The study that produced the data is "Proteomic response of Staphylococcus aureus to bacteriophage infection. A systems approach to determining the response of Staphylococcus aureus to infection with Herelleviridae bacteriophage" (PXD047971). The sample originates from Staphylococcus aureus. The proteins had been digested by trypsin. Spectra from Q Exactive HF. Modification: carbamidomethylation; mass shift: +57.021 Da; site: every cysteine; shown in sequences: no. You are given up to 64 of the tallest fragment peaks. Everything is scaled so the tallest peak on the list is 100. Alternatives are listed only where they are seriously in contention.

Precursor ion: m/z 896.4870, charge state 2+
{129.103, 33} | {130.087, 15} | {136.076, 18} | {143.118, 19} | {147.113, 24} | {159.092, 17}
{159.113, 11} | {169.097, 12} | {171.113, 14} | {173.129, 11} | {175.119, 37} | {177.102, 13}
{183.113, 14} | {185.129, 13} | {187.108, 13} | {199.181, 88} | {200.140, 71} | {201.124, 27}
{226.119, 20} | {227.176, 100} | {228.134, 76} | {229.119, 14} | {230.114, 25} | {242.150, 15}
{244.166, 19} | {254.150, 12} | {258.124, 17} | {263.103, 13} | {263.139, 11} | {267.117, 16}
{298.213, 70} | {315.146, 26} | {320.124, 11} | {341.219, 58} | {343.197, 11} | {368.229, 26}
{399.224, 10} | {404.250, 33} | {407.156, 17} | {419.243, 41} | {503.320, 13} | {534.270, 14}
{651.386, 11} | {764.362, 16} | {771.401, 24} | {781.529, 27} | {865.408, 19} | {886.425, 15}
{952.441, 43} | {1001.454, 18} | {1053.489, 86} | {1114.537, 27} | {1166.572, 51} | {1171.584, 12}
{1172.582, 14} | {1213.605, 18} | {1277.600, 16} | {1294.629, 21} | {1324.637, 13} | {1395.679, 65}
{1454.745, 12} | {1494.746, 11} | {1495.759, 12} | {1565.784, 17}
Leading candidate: IIAVTQLTSTTEDMLR
Estimated confidence: probable
Backbone bonds with an ion: 12 of 15
Source protein: Orotidine 5'-phosphate decarboxylase (pyrF, P65595)
Taxon: Staphylococcus aureus
Neutral mass: 1790.959 Da
Fragment matches: 143.118 = internal AV-28, 171.113 = internal AV, 173.129 = internal VT-28, 175.119 = y1, 183.113 = internal VT-18, 185.129 = internal IA, 199.181 = a2, 201.124 = internal VT, 227.176 = b2, 230.114 = internal TQ, 242.150 = internal QL, 298.213 = b3, 343.197 = internal TQL, 419.243 = y3, 534.270 = y4, 764.362 = y6, 865.408 = y7, 952.441 = y8, 1053.489 = y9, 1166.572 = y10, 1277.600 = y11-17, 1294.629 = y11, 1395.679 = y12, 1494.746 = y13, 1495.759 = y13 M+1, 1565.784 = y14